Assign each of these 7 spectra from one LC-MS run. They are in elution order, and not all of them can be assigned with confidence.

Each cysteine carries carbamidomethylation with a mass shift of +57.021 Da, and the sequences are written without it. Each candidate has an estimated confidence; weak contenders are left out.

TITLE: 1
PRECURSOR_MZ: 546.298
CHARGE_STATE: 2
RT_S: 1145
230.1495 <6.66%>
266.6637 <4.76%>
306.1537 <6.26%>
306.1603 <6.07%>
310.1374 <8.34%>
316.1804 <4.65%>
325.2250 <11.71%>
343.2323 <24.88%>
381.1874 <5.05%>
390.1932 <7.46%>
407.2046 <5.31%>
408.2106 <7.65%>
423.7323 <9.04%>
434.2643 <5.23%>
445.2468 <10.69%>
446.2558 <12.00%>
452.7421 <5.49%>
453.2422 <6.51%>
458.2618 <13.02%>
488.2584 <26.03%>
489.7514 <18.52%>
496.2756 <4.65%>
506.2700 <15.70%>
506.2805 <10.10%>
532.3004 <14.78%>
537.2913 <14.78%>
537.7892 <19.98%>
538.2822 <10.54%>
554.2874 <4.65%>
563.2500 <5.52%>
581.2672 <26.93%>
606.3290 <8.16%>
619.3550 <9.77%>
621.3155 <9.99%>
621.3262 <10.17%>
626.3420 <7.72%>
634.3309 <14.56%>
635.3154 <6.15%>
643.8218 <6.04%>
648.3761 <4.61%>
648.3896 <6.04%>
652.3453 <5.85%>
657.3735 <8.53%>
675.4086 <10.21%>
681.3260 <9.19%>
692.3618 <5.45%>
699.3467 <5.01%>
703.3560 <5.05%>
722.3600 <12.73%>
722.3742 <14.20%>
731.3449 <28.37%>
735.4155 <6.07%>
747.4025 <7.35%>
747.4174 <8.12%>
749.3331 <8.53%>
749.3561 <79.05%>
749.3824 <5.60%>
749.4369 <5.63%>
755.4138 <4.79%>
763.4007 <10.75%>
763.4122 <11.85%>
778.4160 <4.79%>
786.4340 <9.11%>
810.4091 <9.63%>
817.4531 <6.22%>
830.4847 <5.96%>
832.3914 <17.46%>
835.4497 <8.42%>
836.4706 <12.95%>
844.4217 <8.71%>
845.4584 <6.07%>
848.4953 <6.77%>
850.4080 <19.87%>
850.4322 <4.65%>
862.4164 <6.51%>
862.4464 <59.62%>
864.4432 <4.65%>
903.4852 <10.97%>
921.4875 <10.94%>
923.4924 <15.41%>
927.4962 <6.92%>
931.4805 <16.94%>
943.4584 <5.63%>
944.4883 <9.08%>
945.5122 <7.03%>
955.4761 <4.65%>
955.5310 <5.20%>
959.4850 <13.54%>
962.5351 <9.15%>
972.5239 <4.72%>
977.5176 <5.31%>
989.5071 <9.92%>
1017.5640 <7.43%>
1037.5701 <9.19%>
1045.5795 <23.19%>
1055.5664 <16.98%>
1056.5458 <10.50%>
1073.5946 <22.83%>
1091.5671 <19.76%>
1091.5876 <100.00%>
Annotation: no assignments
Peptide call: unidentified

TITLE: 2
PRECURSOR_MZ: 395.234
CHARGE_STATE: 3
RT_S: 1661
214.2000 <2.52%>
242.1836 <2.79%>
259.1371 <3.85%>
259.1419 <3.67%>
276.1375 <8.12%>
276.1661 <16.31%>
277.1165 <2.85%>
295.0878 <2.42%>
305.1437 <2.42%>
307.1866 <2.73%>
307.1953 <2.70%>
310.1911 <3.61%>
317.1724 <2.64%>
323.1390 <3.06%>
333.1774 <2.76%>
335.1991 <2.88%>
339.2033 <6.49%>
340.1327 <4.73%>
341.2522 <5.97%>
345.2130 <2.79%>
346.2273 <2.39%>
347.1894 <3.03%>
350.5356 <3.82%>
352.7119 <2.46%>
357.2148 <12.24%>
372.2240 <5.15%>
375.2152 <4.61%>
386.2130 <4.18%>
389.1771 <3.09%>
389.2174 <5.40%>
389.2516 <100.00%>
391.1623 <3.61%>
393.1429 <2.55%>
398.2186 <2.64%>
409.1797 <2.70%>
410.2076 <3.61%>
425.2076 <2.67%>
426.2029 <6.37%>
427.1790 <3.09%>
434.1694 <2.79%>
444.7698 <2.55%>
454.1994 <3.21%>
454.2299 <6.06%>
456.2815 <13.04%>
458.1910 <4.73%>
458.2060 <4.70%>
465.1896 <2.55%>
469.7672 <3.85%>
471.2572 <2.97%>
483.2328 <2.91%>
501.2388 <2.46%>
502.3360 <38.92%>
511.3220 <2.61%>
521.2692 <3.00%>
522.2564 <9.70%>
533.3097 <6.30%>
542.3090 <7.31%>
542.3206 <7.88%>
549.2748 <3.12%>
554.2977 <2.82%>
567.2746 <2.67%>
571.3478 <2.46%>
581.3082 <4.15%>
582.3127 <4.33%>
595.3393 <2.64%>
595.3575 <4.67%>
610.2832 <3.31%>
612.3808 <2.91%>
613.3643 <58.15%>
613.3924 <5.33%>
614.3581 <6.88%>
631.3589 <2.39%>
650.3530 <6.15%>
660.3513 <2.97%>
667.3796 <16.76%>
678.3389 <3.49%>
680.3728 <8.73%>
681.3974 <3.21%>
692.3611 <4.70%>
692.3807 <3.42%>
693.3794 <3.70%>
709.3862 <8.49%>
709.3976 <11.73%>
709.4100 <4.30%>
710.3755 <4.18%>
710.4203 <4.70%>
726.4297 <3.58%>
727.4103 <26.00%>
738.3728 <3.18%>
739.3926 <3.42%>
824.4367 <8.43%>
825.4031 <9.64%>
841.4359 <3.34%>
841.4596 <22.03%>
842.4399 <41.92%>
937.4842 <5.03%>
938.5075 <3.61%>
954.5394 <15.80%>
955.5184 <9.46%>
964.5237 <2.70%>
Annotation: no assignments
Peptide call: not identified

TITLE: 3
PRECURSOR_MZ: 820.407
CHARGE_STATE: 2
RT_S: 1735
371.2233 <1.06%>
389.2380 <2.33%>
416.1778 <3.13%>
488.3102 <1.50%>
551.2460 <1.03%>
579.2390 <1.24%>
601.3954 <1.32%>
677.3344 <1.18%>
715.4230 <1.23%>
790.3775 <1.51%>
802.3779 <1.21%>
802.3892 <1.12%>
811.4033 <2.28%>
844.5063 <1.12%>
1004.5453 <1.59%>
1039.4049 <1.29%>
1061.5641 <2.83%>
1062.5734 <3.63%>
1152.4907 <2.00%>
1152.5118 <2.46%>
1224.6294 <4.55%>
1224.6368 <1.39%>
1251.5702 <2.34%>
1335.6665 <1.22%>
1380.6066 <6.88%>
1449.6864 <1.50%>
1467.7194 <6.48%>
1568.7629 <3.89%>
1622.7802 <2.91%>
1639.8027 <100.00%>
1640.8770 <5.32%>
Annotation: no assignments
Peptide call: no reliable match

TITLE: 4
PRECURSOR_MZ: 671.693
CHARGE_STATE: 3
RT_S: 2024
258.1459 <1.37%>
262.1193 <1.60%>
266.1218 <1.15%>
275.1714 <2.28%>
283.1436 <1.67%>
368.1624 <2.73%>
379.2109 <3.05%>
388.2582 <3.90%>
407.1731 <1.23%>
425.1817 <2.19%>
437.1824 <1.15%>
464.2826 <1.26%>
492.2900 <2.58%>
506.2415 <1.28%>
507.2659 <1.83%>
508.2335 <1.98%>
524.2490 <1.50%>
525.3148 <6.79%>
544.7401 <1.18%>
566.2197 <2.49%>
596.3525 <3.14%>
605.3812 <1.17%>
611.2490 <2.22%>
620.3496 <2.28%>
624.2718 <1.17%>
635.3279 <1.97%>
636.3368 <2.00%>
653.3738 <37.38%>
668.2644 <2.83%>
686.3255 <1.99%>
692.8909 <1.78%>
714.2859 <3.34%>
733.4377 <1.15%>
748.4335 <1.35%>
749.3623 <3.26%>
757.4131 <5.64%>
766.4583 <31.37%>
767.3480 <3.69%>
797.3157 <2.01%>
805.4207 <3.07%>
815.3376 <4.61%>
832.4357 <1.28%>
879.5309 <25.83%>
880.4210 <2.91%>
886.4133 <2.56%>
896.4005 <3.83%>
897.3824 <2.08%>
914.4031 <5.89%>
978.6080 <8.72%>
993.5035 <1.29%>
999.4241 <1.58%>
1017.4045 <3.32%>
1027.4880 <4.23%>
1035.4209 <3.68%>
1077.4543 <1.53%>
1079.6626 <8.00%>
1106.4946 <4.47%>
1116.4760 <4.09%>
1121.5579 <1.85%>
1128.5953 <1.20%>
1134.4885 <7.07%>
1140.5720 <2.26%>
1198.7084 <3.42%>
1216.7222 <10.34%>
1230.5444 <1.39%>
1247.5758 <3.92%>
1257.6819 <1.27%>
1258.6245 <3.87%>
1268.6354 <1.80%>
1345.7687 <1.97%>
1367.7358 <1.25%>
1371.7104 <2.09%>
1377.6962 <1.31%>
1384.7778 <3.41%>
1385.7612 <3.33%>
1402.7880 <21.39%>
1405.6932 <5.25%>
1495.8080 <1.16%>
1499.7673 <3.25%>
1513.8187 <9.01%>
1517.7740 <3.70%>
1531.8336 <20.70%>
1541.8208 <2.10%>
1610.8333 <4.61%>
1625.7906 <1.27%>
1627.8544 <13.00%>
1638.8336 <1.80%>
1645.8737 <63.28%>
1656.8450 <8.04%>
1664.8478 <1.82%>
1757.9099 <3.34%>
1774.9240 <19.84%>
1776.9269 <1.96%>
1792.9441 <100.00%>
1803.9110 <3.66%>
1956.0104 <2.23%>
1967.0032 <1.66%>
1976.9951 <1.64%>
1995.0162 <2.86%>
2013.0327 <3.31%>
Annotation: no assignments
Peptide call: not identified

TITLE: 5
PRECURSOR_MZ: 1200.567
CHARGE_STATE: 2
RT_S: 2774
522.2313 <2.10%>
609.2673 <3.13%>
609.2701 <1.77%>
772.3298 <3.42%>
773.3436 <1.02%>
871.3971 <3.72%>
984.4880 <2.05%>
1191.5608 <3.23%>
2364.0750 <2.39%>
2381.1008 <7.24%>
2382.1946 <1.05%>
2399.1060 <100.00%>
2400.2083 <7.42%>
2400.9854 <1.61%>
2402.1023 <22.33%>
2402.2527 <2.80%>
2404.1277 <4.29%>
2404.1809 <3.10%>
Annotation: no assignments
Peptide call: no reliable match
Some peaks fit a peptide that may have been co-isolated: IGSFTSSNTNFTSALVYSCGASK, 2+, precursor 1200.07. Ions: y(5) (522.2313); y(6) (609.2673); y(7) (772.3298); y(8) (871.3971); y(9) (984.4880)

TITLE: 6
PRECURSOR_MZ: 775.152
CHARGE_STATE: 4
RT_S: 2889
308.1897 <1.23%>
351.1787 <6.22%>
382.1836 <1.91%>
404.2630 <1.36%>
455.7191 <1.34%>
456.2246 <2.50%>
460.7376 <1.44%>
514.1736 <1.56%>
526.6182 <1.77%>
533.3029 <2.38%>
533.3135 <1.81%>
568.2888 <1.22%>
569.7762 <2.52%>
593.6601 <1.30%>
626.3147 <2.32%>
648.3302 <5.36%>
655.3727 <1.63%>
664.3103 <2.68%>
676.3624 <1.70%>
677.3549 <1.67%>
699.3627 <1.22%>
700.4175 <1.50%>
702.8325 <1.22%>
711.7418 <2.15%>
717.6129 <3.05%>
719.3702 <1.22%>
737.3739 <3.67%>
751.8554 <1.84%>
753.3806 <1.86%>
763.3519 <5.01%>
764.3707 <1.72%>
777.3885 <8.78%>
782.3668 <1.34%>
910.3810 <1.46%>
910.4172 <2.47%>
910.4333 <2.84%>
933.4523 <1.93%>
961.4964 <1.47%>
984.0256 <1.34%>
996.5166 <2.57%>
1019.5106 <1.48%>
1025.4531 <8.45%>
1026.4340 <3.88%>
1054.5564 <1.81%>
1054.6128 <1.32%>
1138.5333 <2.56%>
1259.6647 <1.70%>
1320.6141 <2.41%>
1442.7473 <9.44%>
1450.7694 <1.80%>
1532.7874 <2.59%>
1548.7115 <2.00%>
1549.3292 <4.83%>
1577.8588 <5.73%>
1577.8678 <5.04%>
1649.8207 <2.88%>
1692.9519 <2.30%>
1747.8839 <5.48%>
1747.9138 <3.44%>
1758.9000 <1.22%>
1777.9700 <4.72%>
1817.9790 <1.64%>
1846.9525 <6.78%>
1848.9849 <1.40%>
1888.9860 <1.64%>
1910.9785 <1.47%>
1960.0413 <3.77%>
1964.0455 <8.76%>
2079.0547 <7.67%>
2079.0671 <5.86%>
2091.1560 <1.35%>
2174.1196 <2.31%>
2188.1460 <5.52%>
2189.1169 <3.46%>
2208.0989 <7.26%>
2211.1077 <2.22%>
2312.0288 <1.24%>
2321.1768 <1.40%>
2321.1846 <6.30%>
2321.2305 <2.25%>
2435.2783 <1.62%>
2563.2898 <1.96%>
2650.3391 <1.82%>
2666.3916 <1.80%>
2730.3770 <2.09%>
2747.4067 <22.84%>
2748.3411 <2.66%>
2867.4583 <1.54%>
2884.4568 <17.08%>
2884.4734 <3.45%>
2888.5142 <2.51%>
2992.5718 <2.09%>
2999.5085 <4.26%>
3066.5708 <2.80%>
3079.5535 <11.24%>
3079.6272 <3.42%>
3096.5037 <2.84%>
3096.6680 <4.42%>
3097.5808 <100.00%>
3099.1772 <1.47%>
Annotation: no assignments
Peptide call: unidentified

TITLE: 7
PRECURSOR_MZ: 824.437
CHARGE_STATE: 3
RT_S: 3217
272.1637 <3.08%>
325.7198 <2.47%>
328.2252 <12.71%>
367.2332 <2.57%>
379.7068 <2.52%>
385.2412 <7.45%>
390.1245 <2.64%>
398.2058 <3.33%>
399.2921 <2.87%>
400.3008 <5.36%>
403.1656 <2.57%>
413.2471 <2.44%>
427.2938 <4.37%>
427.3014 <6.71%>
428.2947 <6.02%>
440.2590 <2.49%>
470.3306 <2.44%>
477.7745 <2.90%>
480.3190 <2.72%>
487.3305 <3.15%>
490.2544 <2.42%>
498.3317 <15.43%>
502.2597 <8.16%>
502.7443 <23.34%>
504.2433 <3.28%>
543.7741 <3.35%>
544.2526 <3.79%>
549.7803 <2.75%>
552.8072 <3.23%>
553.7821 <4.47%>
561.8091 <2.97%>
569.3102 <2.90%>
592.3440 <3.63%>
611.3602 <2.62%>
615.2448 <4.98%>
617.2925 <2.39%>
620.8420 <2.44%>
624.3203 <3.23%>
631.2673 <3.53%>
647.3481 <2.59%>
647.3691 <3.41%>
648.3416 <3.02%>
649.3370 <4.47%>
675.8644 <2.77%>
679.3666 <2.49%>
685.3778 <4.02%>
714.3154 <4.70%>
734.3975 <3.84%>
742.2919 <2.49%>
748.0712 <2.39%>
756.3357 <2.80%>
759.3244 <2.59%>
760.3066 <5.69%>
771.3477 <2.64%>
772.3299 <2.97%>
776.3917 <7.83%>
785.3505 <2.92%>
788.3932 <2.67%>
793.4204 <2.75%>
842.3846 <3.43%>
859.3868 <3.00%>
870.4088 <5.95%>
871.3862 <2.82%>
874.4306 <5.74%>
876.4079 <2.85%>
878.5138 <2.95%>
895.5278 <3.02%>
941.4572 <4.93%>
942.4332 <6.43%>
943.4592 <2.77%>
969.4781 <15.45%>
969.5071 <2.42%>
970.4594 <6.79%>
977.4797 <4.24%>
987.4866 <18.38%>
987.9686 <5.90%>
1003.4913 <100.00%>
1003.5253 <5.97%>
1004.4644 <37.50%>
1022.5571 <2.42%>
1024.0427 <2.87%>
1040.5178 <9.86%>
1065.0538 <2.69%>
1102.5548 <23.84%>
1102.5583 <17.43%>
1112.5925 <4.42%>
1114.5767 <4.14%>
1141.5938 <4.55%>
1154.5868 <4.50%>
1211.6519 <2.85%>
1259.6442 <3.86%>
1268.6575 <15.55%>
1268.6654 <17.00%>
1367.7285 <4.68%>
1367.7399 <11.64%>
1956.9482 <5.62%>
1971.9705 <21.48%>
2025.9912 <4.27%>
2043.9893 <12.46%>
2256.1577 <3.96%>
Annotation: no assignments
Peptide call: no reliable match
Some peaks fit a peptide that may have been co-isolated: TLIVAPQTAGCVGVVPMQCLQVK, 3+, precursor 823.77. Ions: b(3) (328.2252); b(4) (427.2938); b(5) (498.3317); b(9) (895.5278); b(12) (1211.6519); b(13) (1268.6654); b(14) (1367.7399); y(18) (1971.9705)

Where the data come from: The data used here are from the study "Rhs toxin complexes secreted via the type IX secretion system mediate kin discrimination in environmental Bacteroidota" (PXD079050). Sample origin: Chryseobacterium nematophagum. Experimental condition: material: culture supernatant (secreted proteins); genotype: wild type; time: overnight culture; extract: TCA precipitation. Cleaved with trypsin. Mass spectrometer used: timsTOF HT.